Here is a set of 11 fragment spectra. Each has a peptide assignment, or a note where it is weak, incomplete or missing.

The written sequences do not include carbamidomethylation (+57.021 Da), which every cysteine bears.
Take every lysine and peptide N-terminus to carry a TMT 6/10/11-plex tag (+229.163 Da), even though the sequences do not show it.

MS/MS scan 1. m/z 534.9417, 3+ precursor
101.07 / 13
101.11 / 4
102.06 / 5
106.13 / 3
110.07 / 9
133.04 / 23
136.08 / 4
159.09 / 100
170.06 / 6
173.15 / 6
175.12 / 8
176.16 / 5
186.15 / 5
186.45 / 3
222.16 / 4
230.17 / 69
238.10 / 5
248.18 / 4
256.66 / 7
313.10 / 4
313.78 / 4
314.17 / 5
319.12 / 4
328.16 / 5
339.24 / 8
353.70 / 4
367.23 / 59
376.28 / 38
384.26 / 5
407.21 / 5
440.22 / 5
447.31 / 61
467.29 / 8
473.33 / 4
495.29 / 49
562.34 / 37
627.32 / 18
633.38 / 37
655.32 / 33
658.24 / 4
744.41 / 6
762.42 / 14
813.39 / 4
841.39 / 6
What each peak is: y1 +K at 376.28; y2 +A at 447.31; y3 +D at 562.34; y4 +A at 633.38; y5 +E at 762.42; b1 +H at 367.23; b2 +Q at 495.29; b3 +C at 655.32; b3++ at 328.16; y5-H2O at 744.41; a1 at 339.24; a2 at 467.29; a3 at 627.32; imm. Q at 101.07; imm. E at 102.06; imm. H at 110.07; imm. C(cam) at 133.04; imm. W at 159.09; whole tag at 230.17
Top hit: HQCWEADAK
Confidence in the match: very high, 99%
Not ruled out: none in contention
Molecular formula: C64[13C]8H109N17[15N]2O20S
Explained intensity: 84%

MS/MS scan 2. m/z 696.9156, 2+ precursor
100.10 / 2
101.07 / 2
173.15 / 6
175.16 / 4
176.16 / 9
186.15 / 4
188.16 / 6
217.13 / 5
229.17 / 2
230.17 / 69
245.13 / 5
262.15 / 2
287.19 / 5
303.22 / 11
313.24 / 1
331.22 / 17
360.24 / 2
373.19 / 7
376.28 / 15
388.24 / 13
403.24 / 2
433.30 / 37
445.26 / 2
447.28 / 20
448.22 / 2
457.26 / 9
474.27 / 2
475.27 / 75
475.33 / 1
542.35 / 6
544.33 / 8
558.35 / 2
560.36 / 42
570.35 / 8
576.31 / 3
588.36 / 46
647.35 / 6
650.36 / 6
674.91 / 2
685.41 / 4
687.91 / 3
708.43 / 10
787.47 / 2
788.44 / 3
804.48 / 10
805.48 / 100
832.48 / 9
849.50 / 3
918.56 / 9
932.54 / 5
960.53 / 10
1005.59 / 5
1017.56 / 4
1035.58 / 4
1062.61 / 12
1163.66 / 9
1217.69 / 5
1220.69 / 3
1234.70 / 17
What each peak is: y1 +K at 376.28; y2 +G at 433.30; y4 +FQ at 708.43; y5 +P at 805.48; y5++ at 403.24; y6 +L at 918.56; y7 +S at 1005.59; y8 +G at 1062.61; b1 +T at 331.22; b2 +G at 388.24; b3 +S at 475.27; b4 +L at 588.36; b5 +P at 685.41; b6 +F at 832.48; b7 +Q at 960.53; b8 +G at 1017.56; y3-NH3 at 544.33; b3-H2O at 457.26; b4-H2O at 570.35; a1 at 303.22; a2 at 360.24; a3 at 447.28; a4 at 560.36; a6 at 804.48; a7 at 932.54; precursor-H2O++ at 687.91; internal PF-CO at 217.13; internal PF at 245.13; internal PFQ at 373.19; imm. Q at 101.07; whole tag at 230.17
Top hit: TGSLPFQGK
Confidence in the match: very high, 99%
Not ruled out: none in contention
Molecular formula: C58[13C]8H107N13[15N]2O17
Explained intensity: 83%

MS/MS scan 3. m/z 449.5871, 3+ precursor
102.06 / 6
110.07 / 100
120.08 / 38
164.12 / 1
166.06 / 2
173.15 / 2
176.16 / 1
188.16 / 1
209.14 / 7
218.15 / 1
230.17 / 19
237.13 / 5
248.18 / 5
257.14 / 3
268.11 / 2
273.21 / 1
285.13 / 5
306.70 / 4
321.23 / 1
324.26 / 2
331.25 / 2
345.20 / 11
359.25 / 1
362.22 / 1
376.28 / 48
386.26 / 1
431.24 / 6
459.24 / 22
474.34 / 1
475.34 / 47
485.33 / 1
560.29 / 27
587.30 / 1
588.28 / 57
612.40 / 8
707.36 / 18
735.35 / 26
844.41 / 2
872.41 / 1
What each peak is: y1 +K at 376.28; y2 +V at 475.34; y3 +H at 612.40; y3++ at 306.70; b1 +D at 345.20; b2 +N at 459.24; b3 +E at 588.28; b4 +F at 735.35; b5 +H at 872.41; y1-NH3 at 359.25; a2 at 431.24; a3 at 560.29; a4 at 707.36; a5 at 844.41; internal HV-CO at 209.14; internal HV at 237.13; internal FH-CO at 257.14; internal FH at 285.13; imm. E at 102.06; imm. H at 110.07; imm. F at 120.08; whole tag at 230.17
Top hit: DNEFHVK
Confidence in the match: very high, 99%
Not ruled out: none in contention
Molecular formula: C55[13C]8H97N13[15N]2O17
Explained intensity: 94%

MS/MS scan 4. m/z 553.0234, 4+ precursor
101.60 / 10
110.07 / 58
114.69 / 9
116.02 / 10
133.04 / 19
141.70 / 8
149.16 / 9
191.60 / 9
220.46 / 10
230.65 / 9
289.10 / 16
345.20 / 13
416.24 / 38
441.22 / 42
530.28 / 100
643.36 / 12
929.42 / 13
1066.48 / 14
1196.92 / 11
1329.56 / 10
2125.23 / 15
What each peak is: y3 +HER at 441.22; y7 at 929.42; y8 +H at 1066.48; b1 +D at 345.20; b2 +A at 416.24; b3 +N at 530.28; b4 +L at 643.36; internal CQ at 289.10; imm. H at 110.07; imm. C(cam) at 133.04
Top hit: DANLCQVIHMELDHER
Confidence in the match: high, 90%
Not ruled out: none in contention
Molecular formula: C89[13C]4H150N27[15N]O30S2
Explained intensity: 74%

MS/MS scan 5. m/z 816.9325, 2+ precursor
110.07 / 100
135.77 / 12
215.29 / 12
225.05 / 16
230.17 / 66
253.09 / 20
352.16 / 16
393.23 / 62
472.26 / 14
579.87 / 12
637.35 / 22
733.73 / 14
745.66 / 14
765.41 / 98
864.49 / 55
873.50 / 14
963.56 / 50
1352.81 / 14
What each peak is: b1 +Y at 393.23; b3 +PF at 637.35; b4 +Q at 765.41; b5 +V at 864.49; b6 +V at 963.56; internal HD at 253.09; internal VHD at 352.16; internal PFQV at 472.26; imm. H at 110.07; whole tag at 230.17
Top hit: YPFQVVHDANTL
Confidence in the match: moderate, 80%
Not ruled out: none in contention

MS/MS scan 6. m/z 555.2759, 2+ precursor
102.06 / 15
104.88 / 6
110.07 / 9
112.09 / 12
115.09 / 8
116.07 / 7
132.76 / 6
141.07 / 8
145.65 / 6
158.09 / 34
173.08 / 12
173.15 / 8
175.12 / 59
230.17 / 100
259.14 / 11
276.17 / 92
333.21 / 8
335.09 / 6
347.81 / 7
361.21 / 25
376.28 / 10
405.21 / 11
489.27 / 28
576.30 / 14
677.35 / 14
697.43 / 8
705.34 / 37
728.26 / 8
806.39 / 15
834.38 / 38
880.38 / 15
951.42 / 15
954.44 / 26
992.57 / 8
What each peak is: y1 +R at 175.12; y2 +T at 276.17; y3 +E at 405.21; b1 +M at 361.21; b2 +Q at 489.27; b3 +S at 576.30; b4 +E at 705.34; b5 +E at 834.38; y1-NH3 at 158.09; y2-NH3 at 259.14; a1 at 333.21; a4 at 677.35; a5 at 806.39; imm. E at 102.06; imm. R-NH3 at 112.09; whole tag at 230.17
Top hit: MQSEETR
Confidence in the match: very high, 99%
Not ruled out: none in contention
Molecular formula: C41[13C]4H77N12[15N]O17S
Explained intensity: 75%

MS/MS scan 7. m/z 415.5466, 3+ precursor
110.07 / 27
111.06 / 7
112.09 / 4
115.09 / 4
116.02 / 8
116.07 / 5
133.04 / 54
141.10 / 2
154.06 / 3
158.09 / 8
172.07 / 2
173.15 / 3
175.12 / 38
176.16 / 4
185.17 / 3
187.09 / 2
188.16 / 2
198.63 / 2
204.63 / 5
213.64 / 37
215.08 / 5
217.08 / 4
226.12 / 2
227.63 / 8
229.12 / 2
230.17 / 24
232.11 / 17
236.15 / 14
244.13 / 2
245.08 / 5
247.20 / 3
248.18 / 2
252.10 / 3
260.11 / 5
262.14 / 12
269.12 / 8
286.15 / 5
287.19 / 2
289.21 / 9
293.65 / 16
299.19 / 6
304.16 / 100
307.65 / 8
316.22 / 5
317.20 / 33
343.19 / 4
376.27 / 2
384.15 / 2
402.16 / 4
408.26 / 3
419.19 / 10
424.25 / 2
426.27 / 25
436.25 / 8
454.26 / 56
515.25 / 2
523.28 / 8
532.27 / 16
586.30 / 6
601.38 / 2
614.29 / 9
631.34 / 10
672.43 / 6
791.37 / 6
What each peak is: y1 +R at 175.12; y2 +E at 304.16; y3 +D at 419.19; y4 +I at 532.27; y5 +V at 631.34; y6 +C at 791.37; b1 +S at 317.20; b2 +H at 454.26; b2++ at 227.63; b3 +C at 614.29; b3++ at 307.65; y1-NH3 at 158.09; y2-H2O at 286.15; y3-NH3 at 402.16; y4-NH3 at 515.25; b2-H2O at 436.25; a1 at 289.21; a2 at 426.27; a3 at 586.30; internal DE-CO at 217.08; internal ID at 229.12; internal CV-CO at 232.11; internal DE at 245.08; internal CV at 260.11; imm. H at 110.07; imm. R-NH3 at 112.09; imm. C(cam) at 133.04; whole tag at 230.17
Top hit: SHCVIDER
Confidence in the match: very high, 99%
Not ruled out: none in contention
Molecular formula: C48[13C]4H86N15[15N]O17S
Explained intensity: 72%

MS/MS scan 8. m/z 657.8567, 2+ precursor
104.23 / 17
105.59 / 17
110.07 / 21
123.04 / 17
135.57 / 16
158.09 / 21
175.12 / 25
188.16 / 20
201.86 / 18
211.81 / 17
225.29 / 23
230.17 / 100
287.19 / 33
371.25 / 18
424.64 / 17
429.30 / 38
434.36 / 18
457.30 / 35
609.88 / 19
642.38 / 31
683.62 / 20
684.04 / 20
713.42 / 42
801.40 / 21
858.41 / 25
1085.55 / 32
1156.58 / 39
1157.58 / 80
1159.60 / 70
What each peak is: y1 +R at 175.12; y11 at 801.40; y12 +G at 858.41; b1 +G at 287.19; b3 +GL at 457.30; b6 +GAG at 642.38; b7 +A at 713.42; y1-NH3 at 158.09; a3 at 429.30; whole tag at 230.17
Top hit: GGLGAGAAGGGGAGR
Confidence in the match: high, 90%
Not ruled out: none in contention
Molecular formula: C50[13C]4H92N19[15N]O18
Explained intensity: 43%

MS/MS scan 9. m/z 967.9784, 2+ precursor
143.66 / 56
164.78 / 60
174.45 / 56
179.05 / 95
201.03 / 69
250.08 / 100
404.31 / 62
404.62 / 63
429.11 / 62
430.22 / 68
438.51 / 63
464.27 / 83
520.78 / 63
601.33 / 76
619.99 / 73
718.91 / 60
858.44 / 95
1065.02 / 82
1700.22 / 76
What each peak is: y1 +C at 179.05; y2 +A at 250.08; b2 +AY at 464.27; b3 +H at 601.33; b5 +EQ at 858.44; b7-H2O++ at 520.78
Top hit: AYHEQLSVAEITNAC
Confidence in the match: high, 85%
Not ruled out: none in contention
Molecular formula: C80[13C]4H132N21[15N]O28S
Explained intensity: 38%

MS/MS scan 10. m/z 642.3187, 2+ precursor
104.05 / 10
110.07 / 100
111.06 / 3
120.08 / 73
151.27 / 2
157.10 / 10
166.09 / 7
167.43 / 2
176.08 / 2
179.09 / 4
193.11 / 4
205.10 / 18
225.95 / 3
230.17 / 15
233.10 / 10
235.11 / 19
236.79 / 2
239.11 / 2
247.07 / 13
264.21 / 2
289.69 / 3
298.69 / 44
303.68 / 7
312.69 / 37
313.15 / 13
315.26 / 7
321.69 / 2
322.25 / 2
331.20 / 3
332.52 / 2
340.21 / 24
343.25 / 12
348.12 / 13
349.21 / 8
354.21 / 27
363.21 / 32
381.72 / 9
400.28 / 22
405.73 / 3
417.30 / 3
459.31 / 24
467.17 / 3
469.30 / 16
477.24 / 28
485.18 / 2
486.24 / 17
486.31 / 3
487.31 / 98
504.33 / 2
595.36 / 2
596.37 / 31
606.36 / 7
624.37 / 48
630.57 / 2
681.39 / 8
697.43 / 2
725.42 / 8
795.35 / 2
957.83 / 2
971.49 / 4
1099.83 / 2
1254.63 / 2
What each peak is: y1 +F at 166.09; y2 +F at 313.15; b1 +L at 343.25; b2 +G at 400.28; b3 +S at 487.31; b4 +H at 624.37; b4++ at 312.69; b5 +T at 725.42; b5++ at 363.21; b7 +MD at 971.49; b7++ at 486.24; b3-H2O at 469.30; b4-H2O at 606.36; b4-H2O++ at 303.68; b5-H2O++ at 354.21; b7-H2O++ at 477.24; a1 at 315.26; a3 at 459.31; a4 at 596.37; internal TM-CO at 205.10; internal TM at 233.10; internal HT at 239.11; internal MD at 247.07; internal TMD at 348.12; internal HTMD at 485.18; imm. M at 104.05; imm. H at 110.07; imm. F at 120.08; whole tag at 230.17
Top hit: LGSHTMDFF
Confidence in the match: very high, 99%
Not ruled out: none in contention
Molecular formula: C56[13C]4H87N12[15N]O16S
Explained intensity: 79%

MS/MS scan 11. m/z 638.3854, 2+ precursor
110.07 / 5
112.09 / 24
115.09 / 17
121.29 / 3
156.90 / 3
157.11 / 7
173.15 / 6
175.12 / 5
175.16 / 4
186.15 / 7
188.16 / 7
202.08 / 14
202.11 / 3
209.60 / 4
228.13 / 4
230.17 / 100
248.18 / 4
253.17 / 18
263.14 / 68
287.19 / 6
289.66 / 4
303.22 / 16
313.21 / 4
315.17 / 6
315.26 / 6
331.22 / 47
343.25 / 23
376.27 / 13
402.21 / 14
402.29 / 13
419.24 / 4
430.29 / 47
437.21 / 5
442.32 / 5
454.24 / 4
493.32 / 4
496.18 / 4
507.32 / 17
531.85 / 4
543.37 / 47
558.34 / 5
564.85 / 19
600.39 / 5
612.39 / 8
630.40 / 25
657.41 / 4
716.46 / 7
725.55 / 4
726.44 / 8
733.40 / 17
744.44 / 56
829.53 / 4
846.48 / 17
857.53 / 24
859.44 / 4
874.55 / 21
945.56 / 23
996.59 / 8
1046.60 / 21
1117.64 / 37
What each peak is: y2 +PF at 263.14; y3 +R at 419.24; y6 +SNL at 733.40; y7 +I at 846.48; y8 +V at 945.56; b1 +T at 331.22; b2 +V at 430.29; b3 +I at 543.37; b4 +S at 630.40; b5 +N at 744.44; b6 +L at 857.53; b7++ +R at 507.32; y3-NH3 at 402.21; y5-NH3++ at 315.17; b4-H2O at 612.39; b5-H2O at 726.44; b7-NH3 at 996.59; a1 at 303.22; a2 at 402.29; a6 at 829.53; internal SN at 202.08; internal NL at 228.13; imm. R-NH3 at 112.09; whole tag at 230.17
Top hit: TVISNLRPF
Confidence in the match: very high, 99%
Not ruled out: none in contention
Molecular formula: C56[13C]4H99N14[15N]O15
Explained intensity: 67%

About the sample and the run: Source organism: Homo sapiens. Lysate mix (HEK293, K-562, placenta, HepG2) incubated with kinobeads and inhibitor dose series (30 uM start, 5-fold dilution); TMT labelled, no offline fractionation, Orbitrap LC-MS/MS. The digestion used trypsin.